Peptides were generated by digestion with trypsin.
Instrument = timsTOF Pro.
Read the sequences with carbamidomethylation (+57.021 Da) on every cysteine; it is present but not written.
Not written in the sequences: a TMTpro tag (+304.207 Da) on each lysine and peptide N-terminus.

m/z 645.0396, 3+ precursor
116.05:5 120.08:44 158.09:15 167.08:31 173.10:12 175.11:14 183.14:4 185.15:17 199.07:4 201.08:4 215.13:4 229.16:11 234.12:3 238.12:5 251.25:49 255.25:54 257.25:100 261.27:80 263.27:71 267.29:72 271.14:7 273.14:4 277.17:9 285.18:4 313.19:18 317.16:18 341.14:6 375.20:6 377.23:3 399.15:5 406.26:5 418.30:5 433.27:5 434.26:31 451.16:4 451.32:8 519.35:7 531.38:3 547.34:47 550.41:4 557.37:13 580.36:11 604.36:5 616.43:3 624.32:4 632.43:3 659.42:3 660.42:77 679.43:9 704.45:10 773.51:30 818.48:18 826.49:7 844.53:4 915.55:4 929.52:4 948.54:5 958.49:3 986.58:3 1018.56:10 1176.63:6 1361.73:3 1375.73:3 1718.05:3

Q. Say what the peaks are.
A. 557.37 = y5 | 704.45 = y6 +F | 818.48 = y7 +N | 1018.56 = y9 +AE | 1176.63 = y11 +SA | 434.26 = b1 +E | 547.34 = b2 +L | 660.42 = b3 +L | 844.53 = b5 +PS | 915.55 = b6 +A | 986.58 = b7 +A | 158.09 = y1-NH3 | 929.52 = y8-H2O | 826.49 = b5-H2O | 406.26 = a1 | 519.35 = a2 | 632.43 = a3 | 375.20 = internal-NFL | 120.08 = immonium F

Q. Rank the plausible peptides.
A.
  ELLPSAAENFLVLGR	0.99